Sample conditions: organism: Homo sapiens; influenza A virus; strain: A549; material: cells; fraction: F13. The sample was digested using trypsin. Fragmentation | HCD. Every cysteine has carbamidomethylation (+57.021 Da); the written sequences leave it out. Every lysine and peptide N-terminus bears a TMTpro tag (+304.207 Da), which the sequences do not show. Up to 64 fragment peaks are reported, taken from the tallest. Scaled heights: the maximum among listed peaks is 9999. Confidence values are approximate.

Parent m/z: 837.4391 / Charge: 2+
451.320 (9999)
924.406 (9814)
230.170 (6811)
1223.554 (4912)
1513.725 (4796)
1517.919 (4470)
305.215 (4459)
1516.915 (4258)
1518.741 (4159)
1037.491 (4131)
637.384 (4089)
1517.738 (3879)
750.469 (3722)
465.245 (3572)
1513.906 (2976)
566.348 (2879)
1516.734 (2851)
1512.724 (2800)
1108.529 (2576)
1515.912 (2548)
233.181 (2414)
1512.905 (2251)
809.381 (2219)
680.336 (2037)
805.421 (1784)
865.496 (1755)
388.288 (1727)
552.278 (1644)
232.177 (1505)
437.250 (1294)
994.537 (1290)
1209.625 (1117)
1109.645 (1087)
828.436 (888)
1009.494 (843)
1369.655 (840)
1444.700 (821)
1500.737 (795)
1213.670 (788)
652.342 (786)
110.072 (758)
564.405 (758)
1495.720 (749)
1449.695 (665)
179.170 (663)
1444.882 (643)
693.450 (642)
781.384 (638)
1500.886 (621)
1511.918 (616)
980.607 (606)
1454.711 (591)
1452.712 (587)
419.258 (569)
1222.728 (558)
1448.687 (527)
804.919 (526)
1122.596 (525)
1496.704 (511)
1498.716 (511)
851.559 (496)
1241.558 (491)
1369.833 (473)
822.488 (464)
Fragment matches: 451.320 -> y1, 566.348 -> y2, 637.384 -> y3, 750.469 -> y4, 865.496 -> y5, 994.537 -> y6, 1122.596 -> y7, 1209.625 -> y8, 465.245 -> b1, 552.278 -> b2, 680.336 -> b3, 809.381 -> b4, 924.406 -> b5, 1037.491 -> b6, 1108.529 -> b7, 1223.554 -> b8, 437.250 -> a1, 652.342 -> a3, 781.384 -> a4, 1009.494 -> a6, 828.436 -> precursor-H2O++, 305.215 -> intact tag
Proposed sequence: CSQEDIADK
How sure: 99%
Modifications: only the fixed ones | Error: +2.9 ppm | Matched intensity: 49% | Bonds covered: 8 of 8 | From protein: Phenylalanine--tRNA ligase beta subunit (FARSB, Q9NSD9) | Taxon: Homo sapiens | Precursor neutral mass: 1672.864 Da | Cleavage: one end was not made by the enzyme | Residues the ladder does not order: none